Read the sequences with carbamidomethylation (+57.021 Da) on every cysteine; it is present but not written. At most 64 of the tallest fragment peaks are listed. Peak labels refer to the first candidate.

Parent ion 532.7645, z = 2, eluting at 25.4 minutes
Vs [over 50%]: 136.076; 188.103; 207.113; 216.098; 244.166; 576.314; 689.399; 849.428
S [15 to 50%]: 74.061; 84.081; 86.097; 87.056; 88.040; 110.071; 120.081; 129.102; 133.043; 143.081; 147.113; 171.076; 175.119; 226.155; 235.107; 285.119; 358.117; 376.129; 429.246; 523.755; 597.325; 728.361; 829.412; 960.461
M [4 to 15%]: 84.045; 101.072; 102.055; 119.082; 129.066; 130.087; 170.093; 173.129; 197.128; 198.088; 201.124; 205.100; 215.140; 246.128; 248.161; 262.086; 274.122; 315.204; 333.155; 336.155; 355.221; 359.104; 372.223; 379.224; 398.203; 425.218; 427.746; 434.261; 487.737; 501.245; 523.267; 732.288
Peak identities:
y1+ 147.113
y2+ 244.166
y3+ 315.204
y4+ 372.223
y5+ 429.246
y6+ 576.314
y7+ 689.399
y8+ 849.428
y8++ 425.218
b2+ 216.098
b3+ 376.129
y1-H2O+ 129.102
y1-NH3+ 130.087
y2-H2O+ 226.155
b2-H2O+ 198.088
b3-H2O+ 358.117
b3-NH3+ 359.104
a1+ 87.056
a2+ 188.103
prec-H2O++ 523.755
internal-GA-CO 101.072
internal-GA 129.066
internal-CI-CO 246.128
internal-TC 262.086
internal-CI 274.122
internal-FGGA 333.155
immonium T 74.061
immonium K-NH3 84.081
immonium L/I 86.097
immonium F 120.081
immonium C(cam) 133.043
Best candidate: NTCIFGGAPK, probability 0.65; NTCLFGGAPK, probability 0.35
Observed mass: 1063.514 Da

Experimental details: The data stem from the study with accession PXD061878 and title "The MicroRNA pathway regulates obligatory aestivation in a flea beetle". The sample material stems from Psylliodes chrysocephalus. The sample: material: whole body, adult females (pool of 4). Enzymatic digestion was performed using trypsin. MS instrument: Q Exactive | fragmentation: HCD.